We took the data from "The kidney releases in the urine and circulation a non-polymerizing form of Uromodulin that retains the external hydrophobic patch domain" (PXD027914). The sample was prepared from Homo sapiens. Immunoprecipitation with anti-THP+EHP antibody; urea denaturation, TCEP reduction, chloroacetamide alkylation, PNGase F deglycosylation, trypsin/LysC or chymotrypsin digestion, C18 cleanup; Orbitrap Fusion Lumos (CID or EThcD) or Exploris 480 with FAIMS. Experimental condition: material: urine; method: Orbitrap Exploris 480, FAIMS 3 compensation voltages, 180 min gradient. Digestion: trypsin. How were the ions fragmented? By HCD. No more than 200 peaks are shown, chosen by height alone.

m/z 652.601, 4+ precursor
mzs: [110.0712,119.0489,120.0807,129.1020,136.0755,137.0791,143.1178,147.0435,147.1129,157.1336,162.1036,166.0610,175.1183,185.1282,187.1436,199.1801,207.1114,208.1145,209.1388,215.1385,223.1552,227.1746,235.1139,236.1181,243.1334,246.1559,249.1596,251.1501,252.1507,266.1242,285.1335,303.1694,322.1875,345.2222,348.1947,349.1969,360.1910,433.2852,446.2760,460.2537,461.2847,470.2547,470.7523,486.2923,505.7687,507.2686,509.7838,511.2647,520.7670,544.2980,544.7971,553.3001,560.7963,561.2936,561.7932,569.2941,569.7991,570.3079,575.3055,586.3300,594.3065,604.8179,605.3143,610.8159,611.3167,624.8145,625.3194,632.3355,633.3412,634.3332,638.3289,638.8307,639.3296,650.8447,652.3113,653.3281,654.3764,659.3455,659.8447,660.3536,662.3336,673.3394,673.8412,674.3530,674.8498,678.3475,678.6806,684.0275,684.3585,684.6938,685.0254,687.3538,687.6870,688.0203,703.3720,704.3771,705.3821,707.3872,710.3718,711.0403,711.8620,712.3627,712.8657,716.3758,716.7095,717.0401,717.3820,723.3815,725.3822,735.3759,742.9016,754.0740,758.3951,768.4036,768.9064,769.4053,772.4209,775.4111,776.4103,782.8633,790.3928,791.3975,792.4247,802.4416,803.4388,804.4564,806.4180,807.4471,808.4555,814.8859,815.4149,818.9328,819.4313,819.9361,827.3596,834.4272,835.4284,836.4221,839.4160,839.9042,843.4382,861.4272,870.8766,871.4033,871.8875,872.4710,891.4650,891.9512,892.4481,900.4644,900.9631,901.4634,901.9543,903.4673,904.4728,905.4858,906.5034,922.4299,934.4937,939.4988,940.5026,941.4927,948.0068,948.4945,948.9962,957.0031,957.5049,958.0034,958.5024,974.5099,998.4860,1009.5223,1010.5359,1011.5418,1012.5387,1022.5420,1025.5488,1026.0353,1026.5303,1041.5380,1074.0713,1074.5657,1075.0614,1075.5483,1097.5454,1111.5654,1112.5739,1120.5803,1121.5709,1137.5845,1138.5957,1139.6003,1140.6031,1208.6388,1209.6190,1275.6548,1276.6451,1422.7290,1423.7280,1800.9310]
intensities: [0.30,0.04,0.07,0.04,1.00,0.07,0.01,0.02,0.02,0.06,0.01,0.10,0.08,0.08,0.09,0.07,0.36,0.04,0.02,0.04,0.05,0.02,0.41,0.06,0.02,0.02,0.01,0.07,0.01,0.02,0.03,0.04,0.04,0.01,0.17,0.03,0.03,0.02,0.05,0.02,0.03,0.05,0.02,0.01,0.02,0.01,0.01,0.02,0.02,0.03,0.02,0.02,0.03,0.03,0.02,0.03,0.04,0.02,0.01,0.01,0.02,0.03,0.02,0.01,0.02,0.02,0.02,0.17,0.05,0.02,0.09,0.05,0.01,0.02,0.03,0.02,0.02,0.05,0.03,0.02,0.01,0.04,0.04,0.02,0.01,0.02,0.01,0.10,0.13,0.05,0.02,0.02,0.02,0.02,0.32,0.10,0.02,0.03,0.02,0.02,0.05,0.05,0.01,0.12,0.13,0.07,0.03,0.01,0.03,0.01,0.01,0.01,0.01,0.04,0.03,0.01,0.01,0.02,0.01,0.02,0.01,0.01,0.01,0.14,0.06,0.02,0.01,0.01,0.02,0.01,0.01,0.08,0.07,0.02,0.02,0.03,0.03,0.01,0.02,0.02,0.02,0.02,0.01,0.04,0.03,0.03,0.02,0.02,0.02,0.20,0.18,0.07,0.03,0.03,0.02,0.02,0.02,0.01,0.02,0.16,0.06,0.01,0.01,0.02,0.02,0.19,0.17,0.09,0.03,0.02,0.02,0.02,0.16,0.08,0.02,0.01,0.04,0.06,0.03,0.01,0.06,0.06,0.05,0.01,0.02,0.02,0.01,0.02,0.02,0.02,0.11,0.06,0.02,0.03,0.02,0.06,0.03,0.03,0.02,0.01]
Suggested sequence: YALLPHLYTLFHQAHVAGETVAR [almost certain]
Formula: C122H183N33O31 | Calculated mass: 2606.3758 Da | Organism: Homo sapiens | Residues whose order the peaks leave open: Y1-L3
Fragment ions: immonium H (110.0712); immonium F (120.0807); immonium Y (136.0755); immonium Y isotope (137.0791); AL-CO internal (157.1336); y1 (175.1183); AL internal (185.1282); TL-CO internal (187.1436); LL-CO internal (199.1801); a2 (207.1114); a2 isotope (208.1145); TL internal (215.1385); HL-CO internal (223.1552); LL internal (227.1746); y2 (246.1559); HL internal (251.1501); HL internal isotope (252.1507); HQ internal (266.1242); FH internal (285.1335); y3 (345.2222); b3 (348.1947); b3 isotope (349.1969); y4 (446.2760); b4 (461.2847); y9²⁺ (470.2547); y9²⁺ isotope (470.7523); y10²⁺ (505.7687); PHLY internal (511.2647); y11-H2O²⁺ (560.7963); y11-NH3²⁺ (561.2936); y11-NH3²⁺ isotope (561.7932); y11²⁺ (569.7991); y5 (575.3055); y6 (632.3355); y6 isotope (633.3412); y12²⁺ (638.3289); y12²⁺ isotope (638.8307); y12²⁺ 2nd isotope (639.3296); b17³⁺ (659.3455); y18³⁺ (684.0275); y18³⁺ isotope (684.3585); y18³⁺ 2nd isotope (684.6938); y18³⁺ 3rd isotope (685.0254); y7 (703.3720); y7 isotope (704.3771); y7 2nd isotope (705.3821); y13²⁺ (711.8620); y13²⁺ isotope (712.3627); y13²⁺ 2nd isotope (712.8657); y19³⁺ (716.3758); y19³⁺ isotope (716.7095); y19³⁺ 2nd isotope (717.0401); y20³⁺ (754.0740); y14²⁺ (768.4036); y14²⁺ isotope (768.9064); y14²⁺ 2nd isotope (769.4053); y8 (802.4416); y8 isotope (803.4388); b7 (808.4555); y15²⁺ (818.9328); y15²⁺ isotope (819.4313); y15²⁺ 2nd isotope (819.9361); y16-H2O²⁺ (891.4650); y16-NH3²⁺ (891.9512); y16-NH3²⁺ isotope (892.4481); y16²⁺ (900.4644); y16²⁺ isotope (900.9631); y16²⁺ 2nd isotope (901.4634); b15²⁺ (903.4673); y9 (939.4988); y9 isotope (940.5026); y17-H2O²⁺ (948.0068); y17-NH3²⁺ (948.4945); y17-NH3²⁺ isotope (948.9962); y17²⁺ (957.0031); y17²⁺ isotope (957.5049); y17²⁺ 2nd isotope (958.0034); y17²⁺ 3rd isotope (958.5024); y10 (1010.5359); y10 isotope (1011.5418); y10 2nd isotope (1012.5387); y18²⁺ (1025.5488); y19²⁺ (1074.0713); y19²⁺ isotope (1074.5657); y19²⁺ 2nd isotope (1075.0614); y11-H2O (1120.5803); y11-NH3 (1121.5709); y11 (1138.5957); y11 isotope (1139.6003); y11 2nd isotope (1140.6031); b22-NH3²⁺ (1208.6388); y12 (1275.6548); y13 (1422.7290); y13 isotope (1423.7280)